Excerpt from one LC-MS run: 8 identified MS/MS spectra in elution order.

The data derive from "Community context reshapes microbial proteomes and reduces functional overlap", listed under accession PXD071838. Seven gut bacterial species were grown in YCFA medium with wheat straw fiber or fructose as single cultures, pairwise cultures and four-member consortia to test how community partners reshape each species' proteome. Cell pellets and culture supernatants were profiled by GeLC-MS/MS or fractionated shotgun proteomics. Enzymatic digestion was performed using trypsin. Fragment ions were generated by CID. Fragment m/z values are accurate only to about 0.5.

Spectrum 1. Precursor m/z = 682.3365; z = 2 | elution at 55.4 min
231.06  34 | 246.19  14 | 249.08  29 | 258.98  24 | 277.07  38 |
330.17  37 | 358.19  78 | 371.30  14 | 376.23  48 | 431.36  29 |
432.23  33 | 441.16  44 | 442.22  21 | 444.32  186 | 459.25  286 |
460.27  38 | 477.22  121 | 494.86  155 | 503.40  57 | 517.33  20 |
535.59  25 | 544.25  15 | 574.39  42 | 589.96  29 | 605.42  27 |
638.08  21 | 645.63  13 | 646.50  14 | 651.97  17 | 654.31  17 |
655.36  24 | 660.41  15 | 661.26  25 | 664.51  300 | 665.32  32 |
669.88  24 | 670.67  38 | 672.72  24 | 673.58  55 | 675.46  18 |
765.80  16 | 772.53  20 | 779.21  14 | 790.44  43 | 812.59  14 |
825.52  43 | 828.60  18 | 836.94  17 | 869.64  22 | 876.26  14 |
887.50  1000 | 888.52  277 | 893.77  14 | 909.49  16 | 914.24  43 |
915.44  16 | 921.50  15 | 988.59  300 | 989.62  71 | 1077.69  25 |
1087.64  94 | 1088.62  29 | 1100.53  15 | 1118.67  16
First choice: EFVTPDTAAWAR
Assignment confidence: 99%
Formula: C62H90N16O19
Intensity explained: 68%
Annotated peaks:
231.06  34 ? | 246.19  14 y2 | 249.08  29 ? | 258.98  24 ? | 277.07  38 b2 |
330.17  37 ? | 358.19  78 b3-H2O | 371.30  14 ? | 376.23  48 b3 | 431.36  29 ? |
432.23  33 y3 | 441.16  44 ? | 442.22  21 ? | 444.32  186 y8++ | 459.25  286 b4-H2O |
460.27  38 ? | 477.22  121 b4 | 494.86  155 y9++ | 503.40  57 y4 | 517.33  20 ? |
535.59  25 ? | 544.25  15 ? | 574.39  42 ? | 589.96  29 ? | 605.42  27 ? |
638.08  21 ? | 645.63  13 ? | 646.50  14 ? | 651.97  17 ? | 654.31  17 ? |
655.36  24 ? | 660.41  15 ? | 661.26  25 ? | 664.51  300 ? | 665.32  32 ? |
669.88  24 ? | 670.67  38 ? | 672.72  24 ? | 673.58  55 prec-H2O++ | 675.46  18 ? |
765.80  16 ? | 772.53  20 ? | 779.21  14 ? | 790.44  43 ? | 812.59  14 ? |
825.52  43 ? | 828.60  18 ? | 836.94  17 ? | 869.64  22 y8-H2O | 876.26  14 ? |
887.50  1000 y8 | 888.52  277 y8 isotope | 893.77  14 ? | 909.49  16 ? | 914.24  43 ? |
915.44  16 ? | 921.50  15 ? | 988.59  300 y9 | 989.62  71 y9 isotope | 1077.69  25 ? |
1087.64  94 y10 | 1088.62  29 y10 isotope | 1100.53  15 ? | 1118.67  16 ?

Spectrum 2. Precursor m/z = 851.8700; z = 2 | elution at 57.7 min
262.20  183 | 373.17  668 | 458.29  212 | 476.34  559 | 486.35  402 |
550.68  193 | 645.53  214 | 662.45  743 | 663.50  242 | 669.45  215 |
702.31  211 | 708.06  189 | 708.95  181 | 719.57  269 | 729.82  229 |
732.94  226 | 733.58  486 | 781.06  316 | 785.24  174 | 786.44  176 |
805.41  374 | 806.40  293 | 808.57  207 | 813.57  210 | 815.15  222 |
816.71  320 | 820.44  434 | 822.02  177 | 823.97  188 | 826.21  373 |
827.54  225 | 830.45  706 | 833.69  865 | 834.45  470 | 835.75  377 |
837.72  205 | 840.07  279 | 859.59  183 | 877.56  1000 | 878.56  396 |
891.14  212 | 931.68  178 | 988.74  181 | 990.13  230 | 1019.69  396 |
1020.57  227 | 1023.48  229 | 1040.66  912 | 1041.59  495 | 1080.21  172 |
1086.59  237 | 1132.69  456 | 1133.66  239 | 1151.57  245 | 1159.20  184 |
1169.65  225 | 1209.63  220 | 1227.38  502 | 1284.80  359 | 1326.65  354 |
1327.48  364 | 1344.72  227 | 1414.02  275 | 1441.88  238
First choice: AAFEDEYGSAWVDSR
Assignment confidence: 99%
Formula: C75H103N19O27
Intensity explained: 44%
Annotated peaks:
262.20  183 y2 or a3 | 373.17  668 ? | 458.29  212 y4-H2O | 476.34  559 y4 | 486.35  402 ? |
550.68  193 ? | 645.53  214 b6-H2O or y5-NH3 | 662.45  743 y5 | 663.50  242 ? | 669.45  215 ? |
702.31  211 ? | 708.06  189 ? | 708.95  181 ? | 719.57  269 ? | 729.82  229 ? |
732.94  226 ? | 733.58  486 y6 | 781.06  316 y13++ | 785.24  174 ? | 786.44  176 ? |
805.41  374 ? | 806.40  293 ? | 808.57  207 b7-H2O | 813.57  210 ? | 815.15  222 ? |
816.71  320 y14++ | 820.44  434 y7 | 822.02  177 ? | 823.97  188 ? | 826.21  373 b7 |
827.54  225 ? | 830.45  706 ? | 833.69  865 ? | 834.45  470 ? | 835.75  377 ? |
837.72  205 ? | 840.07  279 ? | 859.59  183 y8-H2O | 877.56  1000 y8 | 878.56  396 y8 isotope |
891.14  212 ? | 931.68  178 ? | 988.74  181 ? | 990.13  230 ? | 1019.69  396 ? |
1020.57  227 ? | 1023.48  229 b10-H2O or y9-NH3 | 1040.66  912 y9 | 1041.59  495 ? | 1080.21  172 ? |
1086.59  237 ? | 1132.69  456 ? | 1133.66  239 ? | 1151.57  245 y10-H2O | 1159.20  184 ? |
1169.65  225 y10 | 1209.63  220 b11-H2O | 1227.38  502 b11 | 1284.80  359 y11 | 1326.65  354 b12 |
1327.48  364 b12 isotope | 1344.72  227 ? | 1414.02  275 ? | 1441.88  238 b13

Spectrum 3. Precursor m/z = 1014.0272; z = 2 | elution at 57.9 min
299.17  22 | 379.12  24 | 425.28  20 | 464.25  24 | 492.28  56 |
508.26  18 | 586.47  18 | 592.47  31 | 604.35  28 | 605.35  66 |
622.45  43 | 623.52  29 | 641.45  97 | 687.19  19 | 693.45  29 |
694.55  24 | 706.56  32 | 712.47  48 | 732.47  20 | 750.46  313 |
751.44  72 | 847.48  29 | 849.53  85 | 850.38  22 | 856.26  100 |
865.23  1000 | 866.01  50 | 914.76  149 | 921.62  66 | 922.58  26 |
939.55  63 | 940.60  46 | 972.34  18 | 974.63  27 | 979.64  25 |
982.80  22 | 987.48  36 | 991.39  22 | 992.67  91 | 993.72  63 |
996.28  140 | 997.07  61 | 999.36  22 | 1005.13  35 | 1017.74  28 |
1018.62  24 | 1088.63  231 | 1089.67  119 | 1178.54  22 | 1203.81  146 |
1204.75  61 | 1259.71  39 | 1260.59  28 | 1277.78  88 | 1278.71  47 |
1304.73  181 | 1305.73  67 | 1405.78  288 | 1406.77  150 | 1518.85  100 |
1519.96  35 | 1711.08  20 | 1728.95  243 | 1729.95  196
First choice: QAVPLLTTDAPAVGTGMEQK
Assignment confidence: 99%
Formula: C87H147N23O30S
Intensity explained: 81%
Annotated peaks:
299.17  22 b3 | 379.12  24 ? | 425.28  20 ? | 464.25  24 ? | 492.28  56 b5-NH3 |
508.26  18 ? | 586.47  18 ? | 592.47  31 y5 | 604.35  28 b6-H2O | 605.35  66 b6-NH3 |
622.45  43 b6 | 623.52  29 ? | 641.45  97 ? | 687.19  19 ? | 693.45  29 y6 |
694.55  24 ? | 706.56  32 b7-NH3 | 712.47  48 ? | 732.47  20 y7-H2O | 750.46  313 y7 |
751.44  72 y7 isotope | 847.48  29 ? | 849.53  85 y8 | 850.38  22 y8 isotope | 856.26  100 y17-H2O++ |
865.23  1000 y17++ | 866.01  50 ? | 914.76  149 y18++ | 921.62  66 b9-H2O | 922.58  26 ? |
939.55  63 b9 | 940.60  46 b9 isotope | 972.34  18 ? | 974.63  27 ? | 979.64  25 ? |
982.80  22 ? | 987.48  36 ? | 991.39  22 ? | 992.67  91 b10-H2O | 993.72  63 ? |
996.28  140 ? | 997.07  61 ? | 999.36  22 ? | 1005.13  35 prec-H2O++ | 1017.74  28 y10 |
1018.62  24 ? | 1088.63  231 y11 | 1089.67  119 ? | 1178.54  22 ? | 1203.81  146 y12 |
1204.75  61 y12 isotope | 1259.71  39 b13-H2O | 1260.59  28 b13-H2O isotope | 1277.78  88 b13 | 1278.71  47 b13 isotope |
1304.73  181 y13 | 1305.73  67 y13 isotope | 1405.78  288 y14 | 1406.77  150 y14 isotope | 1518.85  100 y15 |
1519.96  35 y15 isotope | 1711.08  20 y17-H2O | 1728.95  243 y17 | 1729.95  196 y17 isotope

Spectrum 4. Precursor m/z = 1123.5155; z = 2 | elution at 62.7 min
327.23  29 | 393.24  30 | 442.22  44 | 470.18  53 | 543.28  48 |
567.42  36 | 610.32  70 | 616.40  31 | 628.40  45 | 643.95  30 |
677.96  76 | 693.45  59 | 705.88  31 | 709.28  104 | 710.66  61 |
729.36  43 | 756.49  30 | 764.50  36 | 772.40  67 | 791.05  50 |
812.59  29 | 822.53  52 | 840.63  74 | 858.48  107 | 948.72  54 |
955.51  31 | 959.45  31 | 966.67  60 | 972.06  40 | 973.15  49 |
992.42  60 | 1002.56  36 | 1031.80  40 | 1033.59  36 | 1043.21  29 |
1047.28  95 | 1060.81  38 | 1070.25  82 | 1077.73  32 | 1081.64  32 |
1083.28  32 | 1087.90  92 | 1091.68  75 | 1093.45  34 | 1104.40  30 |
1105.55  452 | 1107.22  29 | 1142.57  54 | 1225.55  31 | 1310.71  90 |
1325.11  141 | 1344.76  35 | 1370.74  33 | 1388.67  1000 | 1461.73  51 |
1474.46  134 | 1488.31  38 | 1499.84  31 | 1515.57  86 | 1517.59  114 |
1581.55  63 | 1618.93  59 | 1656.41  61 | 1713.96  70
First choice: VADGTALTEPSVSMDGTFYER
Assignment confidence: 90%
Formula: C96H148N24O36S
Intensity explained: 43%
Annotated peaks:
327.23  29 ? | 393.24  30 ? | 442.22  44 ? | 470.18  53 ? | 543.28  48 ? |
567.42  36 ? | 610.32  70 b7-H2O | 616.40  31 ? | 628.40  45 b7 | 643.95  30 ? |
677.96  76 ? | 693.45  59 ? | 705.88  31 ? | 709.28  104 ? | 710.66  61 ? |
729.36  43 b8 | 756.49  30 ? | 764.50  36 ? | 772.40  67 y6 | 791.05  50 ? |
812.59  29 ? | 822.53  52 ? | 840.63  74 ? | 858.48  107 b9 | 948.72  54 ? |
955.51  31 b10 | 959.45  31 ? | 966.67  60 ? | 972.06  40 ? | 973.15  49 ? |
992.42  60 ? | 1002.56  36 ? | 1031.80  40 ? | 1033.59  36 ? | 1043.21  29 ? |
1047.28  95 ? | 1060.81  38 ? | 1070.25  82 ? | 1077.73  32 ? | 1081.64  32 ? |
1083.28  32 ? | 1087.90  92 ? | 1091.68  75 ? | 1093.45  34 ? | 1104.40  30 ? |
1105.55  452 y9 | 1107.22  29 ? | 1142.57  54 ? | 1225.55  31 ? | 1310.71  90 ? |
1325.11  141 ? | 1344.76  35 ? | 1370.74  33 y12-H2O | 1388.67  1000 y12 | 1461.73  51 ? |
1474.46  134 ? | 1488.31  38 ? | 1499.84  31 y13-H2O | 1515.57  86 ? | 1517.59  114 y13 |
1581.55  63 ? | 1618.93  59 ? | 1656.41  61 ? | 1713.96  70 y15-H2O

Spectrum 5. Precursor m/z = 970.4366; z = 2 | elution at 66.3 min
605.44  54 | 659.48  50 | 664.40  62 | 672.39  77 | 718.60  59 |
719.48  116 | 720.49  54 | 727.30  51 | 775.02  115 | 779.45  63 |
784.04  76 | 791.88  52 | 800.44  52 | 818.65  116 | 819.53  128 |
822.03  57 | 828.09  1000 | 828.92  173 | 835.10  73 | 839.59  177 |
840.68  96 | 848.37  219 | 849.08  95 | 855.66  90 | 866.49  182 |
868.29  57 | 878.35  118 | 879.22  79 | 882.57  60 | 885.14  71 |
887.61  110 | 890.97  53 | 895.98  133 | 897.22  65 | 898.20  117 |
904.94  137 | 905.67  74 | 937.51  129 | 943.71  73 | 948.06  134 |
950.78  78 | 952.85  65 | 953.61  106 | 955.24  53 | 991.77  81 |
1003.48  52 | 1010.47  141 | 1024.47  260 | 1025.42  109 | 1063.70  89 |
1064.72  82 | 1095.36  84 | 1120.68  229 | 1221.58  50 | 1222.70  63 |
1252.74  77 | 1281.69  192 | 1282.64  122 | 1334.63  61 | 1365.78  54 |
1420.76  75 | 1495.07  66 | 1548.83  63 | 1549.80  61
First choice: EGVPYIDAASAFDEENGR
Assignment confidence: 99%
Formula: C83H122N22O32
Intensity explained: 38%
Annotated peaks:
605.44  54 ? | 659.48  50 b6 | 664.40  62 ? | 672.39  77 ? | 718.60  59 ? |
719.48  116 y6 | 720.49  54 y6 isotope | 727.30  51 ? | 775.02  115 ? | 779.45  63 y14++ |
784.04  76 ? | 791.88  52 ? | 800.44  52 ? | 818.65  116 ? | 819.53  128 ? |
822.03  57 ? | 828.09  1000 y15++ | 828.92  173 ? | 835.10  73 ? | 839.59  177 ? |
840.68  96 ? | 848.37  219 y7-H2O | 849.08  95 ? | 855.66  90 ? | 866.49  182 y7 |
868.29  57 ? | 878.35  118 ? | 879.22  79 ? | 882.57  60 ? | 885.14  71 ? |
887.61  110 ? | 890.97  53 ? | 895.98  133 ? | 897.22  65 ? | 898.20  117 ? |
904.94  137 ? | 905.67  74 ? | 937.51  129 y8 | 943.71  73 ? | 948.06  134 ? |
950.78  78 ? | 952.85  65 ? | 953.61  106 ? | 955.24  53 ? | 991.77  81 ? |
1003.48  52 b10 | 1010.47  141 ? | 1024.47  260 y9 | 1025.42  109 y9 isotope | 1063.70  89 ? |
1064.72  82 ? | 1095.36  84 y10 | 1120.68  229 ? | 1221.58  50 b12 | 1222.70  63 ? |
1252.74  77 ? | 1281.69  192 y12 | 1282.64  122 y12 isotope | 1334.63  61 ? | 1365.78  54 ? |
1420.76  75 ? | 1495.07  66 ? | 1548.83  63 ? | 1549.80  61 ?

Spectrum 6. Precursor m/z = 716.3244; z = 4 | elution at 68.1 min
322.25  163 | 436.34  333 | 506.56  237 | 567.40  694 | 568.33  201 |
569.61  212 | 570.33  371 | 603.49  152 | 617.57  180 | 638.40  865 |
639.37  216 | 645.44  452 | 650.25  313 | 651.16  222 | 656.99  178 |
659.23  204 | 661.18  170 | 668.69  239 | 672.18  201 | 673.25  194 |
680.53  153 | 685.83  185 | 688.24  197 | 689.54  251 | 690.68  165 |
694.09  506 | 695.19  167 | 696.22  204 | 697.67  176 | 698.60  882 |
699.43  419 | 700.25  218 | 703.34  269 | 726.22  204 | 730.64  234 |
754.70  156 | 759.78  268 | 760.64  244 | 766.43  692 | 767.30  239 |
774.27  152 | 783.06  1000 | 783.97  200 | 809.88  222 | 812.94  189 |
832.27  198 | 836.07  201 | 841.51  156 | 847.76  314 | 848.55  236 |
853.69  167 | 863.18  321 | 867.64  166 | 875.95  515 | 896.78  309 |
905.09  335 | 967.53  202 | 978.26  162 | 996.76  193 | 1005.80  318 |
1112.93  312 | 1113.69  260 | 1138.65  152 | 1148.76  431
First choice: VFLHPNAEDDPTLDWGSDSQAMNFR
Assignment confidence: 90%
Formula: C125H180N34O42S
Intensity explained: 36%
Annotated peaks:
322.25  163 y2 | 436.34  333 y3 | 506.56  237 ? | 567.40  694 y4 | 568.33  201 y4 isotope |
569.61  212 ? | 570.33  371 ? | 603.49  152 ? | 617.57  180 ? | 638.40  865 y5 |
639.37  216 y5 isotope | 645.44  452 ? | 650.25  313 ? | 651.16  222 ? | 656.99  178 ? |
659.23  204 ? | 661.18  170 ? | 668.69  239 ? | 672.18  201 ? | 673.25  194 ? |
680.53  153 ? | 685.83  185 ? | 688.24  197 ? | 689.54  251 ? | 690.68  165 ? |
694.09  506 ? | 695.19  167 ? | 696.22  204 ? | 697.67  176 ? | 698.60  882 ? |
699.43  419 ? | 700.25  218 ? | 703.34  269 ? | 726.22  204 ? | 730.64  234 ? |
754.70  156 ? | 759.78  268 ? | 760.64  244 ? | 766.43  692 y6 | 767.30  239 y6 isotope |
774.27  152 ? | 783.06  1000 b14++ | 783.97  200 ? | 809.88  222 ? | 812.94  189 ? |
832.27  198 ? | 836.07  201 ? | 841.51  156 ? | 847.76  314 ? | 848.55  236 ? |
853.69  167 ? | 863.18  321 y15++ | 867.64  166 ? | 875.95  515 b15++ | 896.78  309 ? |
905.09  335 ? | 967.53  202 ? | 978.26  162 y17++ | 996.76  193 ? | 1005.80  318 b18++ |
1112.93  312 b20++ | 1113.69  260 ? | 1138.65  152 b10 | 1148.76  431 b21++

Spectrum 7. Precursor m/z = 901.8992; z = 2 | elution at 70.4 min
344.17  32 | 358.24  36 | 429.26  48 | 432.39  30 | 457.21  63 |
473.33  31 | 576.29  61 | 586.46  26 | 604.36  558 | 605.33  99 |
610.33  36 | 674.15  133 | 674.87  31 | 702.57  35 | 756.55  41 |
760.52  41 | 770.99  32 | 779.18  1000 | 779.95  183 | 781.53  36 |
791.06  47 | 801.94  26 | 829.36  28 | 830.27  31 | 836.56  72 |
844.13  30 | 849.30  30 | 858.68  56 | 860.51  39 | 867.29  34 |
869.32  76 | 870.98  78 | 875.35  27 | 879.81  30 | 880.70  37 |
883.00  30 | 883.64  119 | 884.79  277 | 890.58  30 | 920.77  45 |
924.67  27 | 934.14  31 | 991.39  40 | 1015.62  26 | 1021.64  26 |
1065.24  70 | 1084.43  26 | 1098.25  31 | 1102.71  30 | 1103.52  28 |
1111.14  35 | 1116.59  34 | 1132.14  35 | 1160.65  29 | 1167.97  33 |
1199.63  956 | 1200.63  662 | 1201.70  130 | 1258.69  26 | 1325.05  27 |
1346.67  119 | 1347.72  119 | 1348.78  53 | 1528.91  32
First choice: MDPLFPSQEDYDAFK
Assignment confidence: 99%
Formula: C82H115N17O27S
Intensity explained: 64%
Annotated peaks:
344.17  32 b3 | 358.24  36 ? | 429.26  48 a4 | 432.39  30 ? | 457.21  63 b4 |
473.33  31 ? | 576.29  61 a5 | 586.46  26 b5-H2O | 604.36  558 b5 | 605.33  99 b5 isotope |
610.33  36 ? | 674.15  133 y11++ | 674.87  31 ? | 702.57  35 ? | 756.55  41 ? |
760.52  41 ? | 770.99  32 ? | 779.18  1000 y13++ | 779.95  183 ? | 781.53  36 ? |
791.06  47 ? | 801.94  26 ? | 829.36  28 ? | 830.27  31 ? | 836.56  72 y14++ |
844.13  30 ? | 849.30  30 ? | 858.68  56 ? | 860.51  39 ? | 867.29  34 ? |
869.32  76 ? | 870.98  78 ? | 875.35  27 ? | 879.81  30 ? | 880.70  37 ? |
883.00  30 ? | 883.64  119 ? | 884.79  277 ? | 890.58  30 ? | 920.77  45 ? |
924.67  27 ? | 934.14  31 ? | 991.39  40 ? | 1015.62  26 y8 | 1021.64  26 ? |
1065.24  70 ? | 1084.43  26 y9-H2O | 1098.25  31 ? | 1102.71  30 y9 | 1103.52  28 ? |
1111.14  35 ? | 1116.59  34 ? | 1132.14  35 ? | 1160.65  29 b10 | 1167.97  33 ? |
1199.63  956 y10 | 1200.63  662 y10 isotope | 1201.70  130 ? | 1258.69  26 ? | 1325.05  27 ? |
1346.67  119 y11 | 1347.72  119 y11 isotope | 1348.78  53 ? | 1528.91  32 ?

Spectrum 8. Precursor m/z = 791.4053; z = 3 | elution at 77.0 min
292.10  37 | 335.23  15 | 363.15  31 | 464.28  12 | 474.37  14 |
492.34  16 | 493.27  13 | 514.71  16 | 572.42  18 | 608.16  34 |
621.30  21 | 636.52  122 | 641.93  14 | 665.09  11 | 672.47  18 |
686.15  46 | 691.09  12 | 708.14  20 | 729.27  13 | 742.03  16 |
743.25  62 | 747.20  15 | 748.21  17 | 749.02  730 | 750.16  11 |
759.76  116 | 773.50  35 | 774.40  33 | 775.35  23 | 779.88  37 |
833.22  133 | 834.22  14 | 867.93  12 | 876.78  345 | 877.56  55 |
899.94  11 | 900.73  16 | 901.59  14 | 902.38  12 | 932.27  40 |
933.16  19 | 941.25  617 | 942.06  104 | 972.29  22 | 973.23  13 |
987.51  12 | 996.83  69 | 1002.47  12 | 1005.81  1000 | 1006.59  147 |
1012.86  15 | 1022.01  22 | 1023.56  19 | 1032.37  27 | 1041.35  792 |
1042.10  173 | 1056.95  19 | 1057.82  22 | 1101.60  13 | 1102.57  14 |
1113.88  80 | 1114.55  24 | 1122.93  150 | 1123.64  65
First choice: GAYAEESFFVGADKLDELVAIK
Assignment confidence: 99%
Formula: C109H166N24O35
Intensity explained: 75%
Annotated peaks:
292.10  37 b3 | 335.23  15 ? | 363.15  31 b4 | 464.28  12 ? | 474.37  14 ? |
492.34  16 ? | 493.27  13 ? | 514.71  16 ? | 572.42  18 ? | 608.16  34 y11++ |
621.30  21 b6 | 636.52  122 y12++ | 641.93  14 ? | 665.09  11 ? | 672.47  18 ? |
686.15  46 y13++ | 691.09  12 ? | 708.14  20 ? | 729.27  13 ? | 742.03  16 ? |
743.25  62 ? | 747.20  15 ? | 748.21  17 ? | 749.02  730 y20+++ | 750.16  11 ? |
759.76  116 y14++ | 773.50  35 ? | 774.40  33 ? | 775.35  23 ? | 779.88  37 ? |
833.22  133 y15++ | 834.22  14 ? | 867.93  12 ? | 876.78  345 y16++ | 877.56  55 ? |
899.94  11 ? | 900.73  16 ? | 901.59  14 ? | 902.38  12 ? | 932.27  40 ? |
933.16  19 ? | 941.25  617 y17++ | 942.06  104 ? | 972.29  22 b18++ | 973.23  13 ? |
987.51  12 ? | 996.83  69 ? | 1002.47  12 ? | 1005.81  1000 y18++ | 1006.59  147 ? |
1012.86  15 ? | 1022.01  22 ? | 1023.56  19 ? | 1032.37  27 ? | 1041.35  792 y19++ |
1042.10  173 ? | 1056.95  19 ? | 1057.82  22 ? | 1101.60  13 ? | 1102.57  14 ? |
1113.88  80 b21++ or y20-H2O++ | 1114.55  24 ? | 1122.93  150 y20++ | 1123.64  65 ?